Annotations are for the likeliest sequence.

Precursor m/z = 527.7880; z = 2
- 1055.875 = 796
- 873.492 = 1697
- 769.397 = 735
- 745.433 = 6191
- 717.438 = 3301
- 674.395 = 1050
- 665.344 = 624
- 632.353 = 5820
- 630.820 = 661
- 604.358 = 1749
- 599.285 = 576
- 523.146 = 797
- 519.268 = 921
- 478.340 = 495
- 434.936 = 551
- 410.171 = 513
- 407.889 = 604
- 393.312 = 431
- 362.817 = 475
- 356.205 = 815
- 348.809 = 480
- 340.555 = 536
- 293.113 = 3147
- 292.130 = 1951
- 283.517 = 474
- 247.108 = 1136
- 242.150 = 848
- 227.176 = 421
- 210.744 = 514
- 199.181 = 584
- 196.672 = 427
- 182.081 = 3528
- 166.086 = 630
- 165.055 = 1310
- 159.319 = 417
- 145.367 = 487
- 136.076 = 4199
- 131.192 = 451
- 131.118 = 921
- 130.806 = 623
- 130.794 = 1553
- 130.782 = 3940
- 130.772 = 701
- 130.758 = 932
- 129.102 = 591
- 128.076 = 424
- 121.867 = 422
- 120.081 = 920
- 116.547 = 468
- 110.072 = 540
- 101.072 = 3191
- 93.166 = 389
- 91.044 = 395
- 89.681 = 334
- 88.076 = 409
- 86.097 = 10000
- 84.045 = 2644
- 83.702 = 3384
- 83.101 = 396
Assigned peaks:
- y1+, 182.081
- b3+, 356.205
- b4+, 519.268
- b5+, 632.353
- b6+, 745.433
- b7+, 873.492
- y2-H2O+, 292.130
- y2-NH3+, 293.113
- a5+, 604.358
- a6+, 717.438
- internal-LL-CO, 199.181
- internal-LL, 227.176
- internal-LQ, 242.150
- Q-NH3 immonium, 84.045
- L/I immonium, 86.097
- Q immonium, 101.072
- Y immonium, 136.076
Candidate: AQRYLLQY [confident, 99%]
Molecular formula: C49H75N13O13
Theoretical neutral mass: 1053.5607 Da
Precursor error: +0.7 ppm
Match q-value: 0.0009
Protein match: Proteasome subunit alpha type-4 (PSMA4, P25789)
Residues: 94-101
Organism: Homo sapiens
Residues whose order the peaks leave open: A1-R3

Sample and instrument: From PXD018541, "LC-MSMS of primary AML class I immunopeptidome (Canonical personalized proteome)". The biological source of the sample is Homo sapiens. Recorded for this sample: material: leukemic blasts; clinical group: acute myeloid leukemia; extract: MHC class I peptides. Protease: none. Tandem mass spectra were obtained on Q Exactive HF.